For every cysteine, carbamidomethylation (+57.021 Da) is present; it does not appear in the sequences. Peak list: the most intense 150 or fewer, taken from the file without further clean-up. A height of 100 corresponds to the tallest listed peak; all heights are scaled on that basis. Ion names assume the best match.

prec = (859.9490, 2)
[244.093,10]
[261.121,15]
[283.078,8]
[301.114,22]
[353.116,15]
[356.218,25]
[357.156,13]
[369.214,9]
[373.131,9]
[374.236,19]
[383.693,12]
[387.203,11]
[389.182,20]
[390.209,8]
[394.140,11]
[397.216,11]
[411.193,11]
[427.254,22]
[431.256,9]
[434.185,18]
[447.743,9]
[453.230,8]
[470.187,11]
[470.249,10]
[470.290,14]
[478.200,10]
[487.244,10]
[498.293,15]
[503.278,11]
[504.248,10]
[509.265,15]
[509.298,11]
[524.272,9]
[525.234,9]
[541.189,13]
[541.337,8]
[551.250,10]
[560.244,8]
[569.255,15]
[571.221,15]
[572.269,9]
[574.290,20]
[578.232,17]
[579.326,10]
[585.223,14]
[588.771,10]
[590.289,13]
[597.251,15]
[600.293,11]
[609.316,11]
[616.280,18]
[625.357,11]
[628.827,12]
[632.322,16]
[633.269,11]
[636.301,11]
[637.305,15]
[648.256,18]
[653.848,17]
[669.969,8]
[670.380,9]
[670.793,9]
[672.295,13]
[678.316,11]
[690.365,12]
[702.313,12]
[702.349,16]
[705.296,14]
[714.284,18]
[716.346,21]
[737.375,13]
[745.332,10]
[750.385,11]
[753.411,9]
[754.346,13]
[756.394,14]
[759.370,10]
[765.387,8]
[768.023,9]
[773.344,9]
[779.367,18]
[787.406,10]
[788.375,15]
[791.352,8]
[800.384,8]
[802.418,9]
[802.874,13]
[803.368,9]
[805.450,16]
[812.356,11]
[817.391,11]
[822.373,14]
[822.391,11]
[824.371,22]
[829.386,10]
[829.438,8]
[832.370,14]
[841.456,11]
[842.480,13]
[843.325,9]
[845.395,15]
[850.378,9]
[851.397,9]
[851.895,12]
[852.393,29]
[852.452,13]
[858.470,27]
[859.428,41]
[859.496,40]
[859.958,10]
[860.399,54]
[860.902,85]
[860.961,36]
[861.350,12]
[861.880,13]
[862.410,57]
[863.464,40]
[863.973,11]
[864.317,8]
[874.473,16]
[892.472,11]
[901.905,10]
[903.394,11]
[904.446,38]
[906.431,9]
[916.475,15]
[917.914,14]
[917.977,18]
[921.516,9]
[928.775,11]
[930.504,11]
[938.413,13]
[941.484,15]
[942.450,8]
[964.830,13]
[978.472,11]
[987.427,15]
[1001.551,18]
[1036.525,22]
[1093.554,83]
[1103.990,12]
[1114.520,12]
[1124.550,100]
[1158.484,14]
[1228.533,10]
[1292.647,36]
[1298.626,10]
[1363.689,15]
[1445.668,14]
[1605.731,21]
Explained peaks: 374.236 y3; 503.278 y4; 632.322 y5; 892.472 y7; 1036.525 y9; 1093.554 y10; 1292.647 y12; 1363.689 y13; 356.218 b3; 427.254 b4; 498.293 b5; 874.473 y7-H2O; 609.316 b6-NH3
Proposed sequence: LIEAAQGGSFLEELNK
Probability: 99%
Other contenders: none
Modifications: none
Mass error: -3.0 ppm
Share of listed intensity explained: 13%
Backbone bonds with an ion: 9 of 15
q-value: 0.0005
From protein: Cullin-3A (CUL3A, Q9ZVH4)
Residues: 86-101
Taxon: Arabidopsis thaliana

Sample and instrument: The sample analysed here came from Arabidopsis thaliana. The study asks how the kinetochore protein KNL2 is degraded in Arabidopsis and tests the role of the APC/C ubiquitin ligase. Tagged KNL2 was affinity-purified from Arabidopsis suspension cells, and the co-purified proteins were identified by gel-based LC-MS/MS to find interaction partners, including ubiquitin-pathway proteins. Recorded for this sample: extract: IgG bead affinity purification, in-gel tryptic digest. Proteins were digested with trypsin. Instrument of acquisition: maXis.